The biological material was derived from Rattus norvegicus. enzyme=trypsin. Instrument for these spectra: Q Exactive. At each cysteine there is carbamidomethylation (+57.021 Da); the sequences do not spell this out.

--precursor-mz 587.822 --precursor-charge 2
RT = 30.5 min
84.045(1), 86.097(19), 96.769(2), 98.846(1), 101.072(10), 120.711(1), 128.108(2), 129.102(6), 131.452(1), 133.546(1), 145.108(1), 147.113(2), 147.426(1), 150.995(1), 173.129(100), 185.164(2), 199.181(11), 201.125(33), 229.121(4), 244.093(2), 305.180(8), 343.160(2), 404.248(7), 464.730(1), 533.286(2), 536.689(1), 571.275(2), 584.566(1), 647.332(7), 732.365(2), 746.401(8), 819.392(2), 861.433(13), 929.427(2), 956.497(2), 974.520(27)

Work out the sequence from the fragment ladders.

For precursor m/z 587.822 and charge 2+: neutral mass 1173.629 Da.

y ions read from the C-terminal end; the starting point is water plus a proton (19.018):
y1 147.113: +128.095 = K
y3 305.180: +158.067 = possibly A + S, or G + T (order not shown)
y4 404.248: +99.068 = V
y5 533.286: +129.038 = E
y6 647.332: +114.046 = N
y7 746.401: +99.069 = V
y8 861.433: +115.032 = D
y9 974.520: +113.087 = L/I
Gap between the last y ion and the whole peptide (MH+): 200.12 = possibly L/I + S, or T + V (order not shown)

These singly charged ions give only part of the sequence: [200.12]LDVNEV[158.067]K. L stands for leucine or isoleucine, which have the same mass.

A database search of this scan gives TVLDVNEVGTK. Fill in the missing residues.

200.12 Da is TV, whose residues add up to 200.116.
158.067 Da is GT, whose residues add up to 158.069.
Total: 1173.624 Da calculated, 1173.629 Da from the precursor.

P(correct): 0.99
What each peak is: 173.129 (a2+) | 201.125 (b2+) | 974.520 (y9+) | 86.097 (L/I immonium) | 861.433 (y8+) | 305.180 (y3+) | 746.401 (y7+) | 404.248 (y4+) | 647.332 (y6+) | 129.102 (y1-H2O+) | 343.160 (internal-VNE) | 956.497 (y9-H2O+) | 533.286 (y5+) | 147.113 (y1+) | 244.093 (internal-NE) | 84.045 (E-H2O immonium)